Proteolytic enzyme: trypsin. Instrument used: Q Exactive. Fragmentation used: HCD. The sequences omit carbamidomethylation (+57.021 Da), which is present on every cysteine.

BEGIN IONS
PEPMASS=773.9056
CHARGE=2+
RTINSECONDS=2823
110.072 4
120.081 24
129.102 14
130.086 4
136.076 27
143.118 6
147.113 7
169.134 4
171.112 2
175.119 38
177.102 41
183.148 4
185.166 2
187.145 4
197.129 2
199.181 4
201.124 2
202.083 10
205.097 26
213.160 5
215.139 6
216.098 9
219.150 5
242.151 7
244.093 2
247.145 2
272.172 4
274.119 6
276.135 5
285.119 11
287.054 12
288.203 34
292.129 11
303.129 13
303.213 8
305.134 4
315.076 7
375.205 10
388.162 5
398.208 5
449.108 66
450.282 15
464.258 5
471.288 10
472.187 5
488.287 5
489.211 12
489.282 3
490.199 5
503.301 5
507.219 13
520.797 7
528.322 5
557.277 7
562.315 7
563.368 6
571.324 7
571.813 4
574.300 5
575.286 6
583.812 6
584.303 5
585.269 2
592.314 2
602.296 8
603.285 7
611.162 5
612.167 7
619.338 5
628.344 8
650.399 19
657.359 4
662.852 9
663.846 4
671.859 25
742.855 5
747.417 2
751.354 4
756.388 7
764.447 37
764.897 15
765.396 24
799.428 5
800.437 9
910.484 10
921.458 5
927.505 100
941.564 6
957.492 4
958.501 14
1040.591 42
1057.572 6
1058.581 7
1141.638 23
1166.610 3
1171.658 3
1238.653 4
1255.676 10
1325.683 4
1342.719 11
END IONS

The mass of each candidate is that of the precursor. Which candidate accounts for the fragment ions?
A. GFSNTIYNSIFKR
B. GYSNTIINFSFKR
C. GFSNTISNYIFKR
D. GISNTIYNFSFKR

The answer is A. Matched fragment ions of the b and y series: 19 for A, 3 for B, 17 for C and 4 for D.

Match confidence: high
Matched peaks: imm. F (120.081), imm. Y (136.076), y1+ (175.119), a2+ (177.102), internal-TI-CO (187.145), internal-TI-H2O (197.129), internal-SI (201.124), internal-SN (202.083), b2+ (205.097), internal-TI (215.139), internal-NT (216.098), b3-H2O+ (274.119), internal-SNT-H2O (285.119), b3+ (292.129), internal-SNT (303.129), y2+ (303.213), b4-H2O+ (388.162), y3+ (450.282), y7++ (464.258), b5-H2O+ (489.211), b5-NH3+ (490.199), b5+ (507.219), y8++ (520.797), y9-H2O++ (562.315), y4+ (563.368), y9++ (571.324), b6-H2O+ (602.296), b6-NH3+ (603.285), y10-H2O++ (619.338), y10++ (628.344), y5+ (650.399), y11-H2O++ (662.852), y11++ (671.859), y6-NH3+ (747.417), y6+ (764.447), precursor-H2O++ (764.897), precursor-NH3++ (765.396), y7-NH3+ (910.484), y7+ (927.505), y8+ (1040.591), y9+ (1141.638), y10-NH3+ (1238.653), y10+ (1255.676), y11-NH3+ (1325.683), y11+ (1342.719)